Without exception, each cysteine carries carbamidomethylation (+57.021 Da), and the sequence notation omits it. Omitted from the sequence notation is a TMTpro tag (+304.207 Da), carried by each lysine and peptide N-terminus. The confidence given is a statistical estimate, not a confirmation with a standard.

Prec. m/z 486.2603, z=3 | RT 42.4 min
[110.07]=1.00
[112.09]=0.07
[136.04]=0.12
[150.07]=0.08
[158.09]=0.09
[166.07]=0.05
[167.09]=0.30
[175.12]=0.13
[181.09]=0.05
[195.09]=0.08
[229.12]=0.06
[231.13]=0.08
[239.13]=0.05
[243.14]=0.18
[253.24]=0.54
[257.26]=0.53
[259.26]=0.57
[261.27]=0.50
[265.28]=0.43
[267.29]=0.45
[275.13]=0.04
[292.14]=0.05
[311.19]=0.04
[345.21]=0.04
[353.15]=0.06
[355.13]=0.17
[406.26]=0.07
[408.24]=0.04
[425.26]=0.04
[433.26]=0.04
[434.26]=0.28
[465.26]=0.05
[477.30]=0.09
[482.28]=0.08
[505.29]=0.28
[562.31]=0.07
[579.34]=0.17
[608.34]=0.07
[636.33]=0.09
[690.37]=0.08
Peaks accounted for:
110.07: imm. H
158.09: y(1)-NH3
175.12: y(1)
292.14: PGH internal
406.26: a(1)
408.24: y(3)-NH3
425.26: y(3)
434.26: b(1)
465.26: y(4)-NH3
477.30: a(2)
482.28: y(4)
505.29: b(2)
562.31: y(5)-NH3
579.34: y(5)
608.34: a(3)
636.33: b(3)
690.37: y(6)-NH3
Putative peptide: EAMNQPGHLR [secure]
Modifications: only the fixed ones | Calculated mass: 1455.7577 Da | Precursor error: +0.9 ppm | Intensity explained: 37% | Measured neutral mass: 1455.759 Da | Order not shown by the fragments: N4-Q5, H8-L9

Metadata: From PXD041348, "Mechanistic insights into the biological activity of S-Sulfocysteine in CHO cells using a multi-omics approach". In terms of species, the sample is from Cricetulus griseus. The sample: run type: fraction series; strain: CHO-K1 GS; material: cells; extract: tryptic peptides, high pH reversed-phase fraction; fraction: fraction 2. Proteins were subjected to digestion with trypsin. Acquired on timsTOF Pro.